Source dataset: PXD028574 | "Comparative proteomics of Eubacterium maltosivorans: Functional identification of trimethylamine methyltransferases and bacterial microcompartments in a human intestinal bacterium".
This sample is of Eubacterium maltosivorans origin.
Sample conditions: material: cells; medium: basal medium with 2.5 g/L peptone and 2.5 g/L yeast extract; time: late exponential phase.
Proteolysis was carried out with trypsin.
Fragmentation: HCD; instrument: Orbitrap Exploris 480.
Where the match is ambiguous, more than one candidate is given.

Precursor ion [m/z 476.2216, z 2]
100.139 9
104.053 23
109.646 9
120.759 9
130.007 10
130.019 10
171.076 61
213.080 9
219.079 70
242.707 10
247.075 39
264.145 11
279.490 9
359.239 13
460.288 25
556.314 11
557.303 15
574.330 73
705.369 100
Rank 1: DMMNTLAR
Conf.: 99%
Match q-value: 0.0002 | From protein: Citrate synthase (CPZ25_003670, A0A4P9C778) | Species: Eubacterium maltosivorans | Precursor neutral mass: 950.429 Da
Assigned peaks: 104.053: M immonium, 219.079: a(2), 247.075: b(2), 359.239: y(3), 460.288: y(4), 556.314: y(5)-H2O, 557.303: y(5)-NH3, 574.330: y(5), 705.369: y(6)